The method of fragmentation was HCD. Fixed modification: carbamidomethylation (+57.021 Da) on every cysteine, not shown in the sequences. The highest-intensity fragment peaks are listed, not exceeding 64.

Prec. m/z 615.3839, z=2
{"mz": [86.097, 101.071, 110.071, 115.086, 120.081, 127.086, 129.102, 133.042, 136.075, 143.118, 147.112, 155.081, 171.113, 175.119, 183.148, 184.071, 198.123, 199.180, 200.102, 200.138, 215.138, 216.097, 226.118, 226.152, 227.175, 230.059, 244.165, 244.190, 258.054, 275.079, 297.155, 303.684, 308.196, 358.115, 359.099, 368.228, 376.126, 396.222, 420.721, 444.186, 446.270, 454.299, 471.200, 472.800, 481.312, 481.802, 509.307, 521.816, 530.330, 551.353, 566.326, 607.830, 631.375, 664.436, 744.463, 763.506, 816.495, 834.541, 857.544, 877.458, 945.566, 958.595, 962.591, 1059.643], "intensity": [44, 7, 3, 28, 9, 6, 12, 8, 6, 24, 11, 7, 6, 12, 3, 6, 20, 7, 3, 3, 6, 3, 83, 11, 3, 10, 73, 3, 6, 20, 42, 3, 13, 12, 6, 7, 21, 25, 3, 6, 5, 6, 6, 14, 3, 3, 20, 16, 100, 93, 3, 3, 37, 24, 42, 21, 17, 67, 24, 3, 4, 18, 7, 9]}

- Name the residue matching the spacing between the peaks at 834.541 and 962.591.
  The distance between the peaks is 128.050, which fits the residue mass of glutamine (Q), 128.059.

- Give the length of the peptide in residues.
  Residue count: 12.

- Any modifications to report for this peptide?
  Nope.

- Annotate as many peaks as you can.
  y1 147.112, y2 244.165, y4 454.299, y5 551.353, y6 664.436, y7 763.506, y8 834.541, y9 962.591, y9++ 481.802, y10 1059.643, y10++ 530.330, b2 171.113, b4 396.222, b6 566.326, y1-H2O 129.102, y2-H2O 226.152, y9-NH3 945.566, y10-NH3++ 521.816, a2 143.118, a4 368.228, PQ-CO internal 198.123, QA internal 200.102, PQ internal 226.118, PQA internal 297.155, LPP internal 308.196, PQAVL internal 509.307, imm L/I 86.097, imm Q 101.071

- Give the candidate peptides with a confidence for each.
  GIPQAVLPPLPK (0.99)

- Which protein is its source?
  Muscleblind-like protein 1 (MBNL1, Q9NR56), residues 288 to 299.

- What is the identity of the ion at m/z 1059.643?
  The peak at m/z 1059.643 is the ion y10, which here means the last 10 residues (PQAVLPPLPK), charge 1+.

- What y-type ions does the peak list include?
  y1, y2, y4, y5, y6, y7, y8, y9 and y10.

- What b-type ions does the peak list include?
  b2, b4 and b6.